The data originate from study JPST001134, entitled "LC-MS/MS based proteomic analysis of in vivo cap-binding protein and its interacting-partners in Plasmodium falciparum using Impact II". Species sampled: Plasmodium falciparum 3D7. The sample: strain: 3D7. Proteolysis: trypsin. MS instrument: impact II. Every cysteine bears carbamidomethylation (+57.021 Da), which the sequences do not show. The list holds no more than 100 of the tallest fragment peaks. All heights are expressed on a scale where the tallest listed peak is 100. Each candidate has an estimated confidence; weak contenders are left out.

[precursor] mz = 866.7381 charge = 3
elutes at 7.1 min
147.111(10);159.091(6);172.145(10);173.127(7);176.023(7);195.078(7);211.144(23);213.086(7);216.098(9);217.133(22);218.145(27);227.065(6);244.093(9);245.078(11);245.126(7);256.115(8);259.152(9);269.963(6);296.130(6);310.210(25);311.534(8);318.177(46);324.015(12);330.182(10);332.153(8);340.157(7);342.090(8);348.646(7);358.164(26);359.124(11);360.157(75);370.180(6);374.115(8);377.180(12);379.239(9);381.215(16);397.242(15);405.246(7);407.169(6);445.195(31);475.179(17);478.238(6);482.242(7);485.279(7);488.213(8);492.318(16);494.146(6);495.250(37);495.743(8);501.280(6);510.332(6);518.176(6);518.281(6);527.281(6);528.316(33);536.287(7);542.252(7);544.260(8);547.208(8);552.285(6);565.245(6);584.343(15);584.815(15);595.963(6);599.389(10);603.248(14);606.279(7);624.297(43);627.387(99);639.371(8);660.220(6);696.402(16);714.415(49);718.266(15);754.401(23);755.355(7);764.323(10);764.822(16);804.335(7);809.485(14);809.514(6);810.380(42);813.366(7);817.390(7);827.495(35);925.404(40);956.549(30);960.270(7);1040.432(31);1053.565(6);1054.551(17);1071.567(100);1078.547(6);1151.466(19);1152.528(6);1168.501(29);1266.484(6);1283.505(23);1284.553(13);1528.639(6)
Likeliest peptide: (+26.02)-KYPIVSIEDPFDQDDWENYAK [85%]
Modified residues: an acetaldehyde adduct on the N-terminus
Theoretical neutral mass: 2597.1962 Da
Error: -1.4 ppm
Intensity explained: 71%
Bond coverage: 17 of 20
Organism: Plasmodium falciparum
Measured neutral mass: 2597.192 Da
Order taken from the database: K1-Y2, P3-I4, Y19-A20
Interpreted peaks: 147.111 is y1, 381.215 is y3, 495.250 is y4, 624.297 is y5, 810.380 is y6, 925.404 is y7, 1040.432 is y8, 1168.501 is y9, 1283.505 is y10, 764.323 is y12^2+, 318.177 is b2, 528.316 is b4, 627.387 is b5, 714.415 is b6, 827.495 is b7, 956.549 is b8, 1071.567 is b9, 536.287 is b9^2+, 584.815 is b10^2+, 478.238 is y4-NH3, 606.279 is y5-H2O, 1151.466 is y9-NH3, 1266.484 is y10-NH3, 696.402 is b6-H2O, 809.485 is b7-H2O, 405.246 is b7-H2O^2+, 1053.565 is b9-H2O, 1054.551 is b9-NH3, 527.281 is b9-H2O^2+, 599.389 is a5, 211.144 is internal PI, 213.086 is internal DP, 216.098 is internal DQ-CO, 217.133 is internal PF-CO, 227.065 is internal ED-H2O, 244.093 is internal DQ, 245.078 is internal ED, 245.126 is internal PF, 310.210 is internal PIV, 360.157 is internal DPF, 397.242 is internal PIVS, 445.195 is internal SIED, 475.179 is internal DPFD, 488.213 is internal PFDQ, 639.371 is internal PIVSIE, 718.266 is internal PFDQDD, 159.091 is imm. W, 764.822 is y12^2+ 13C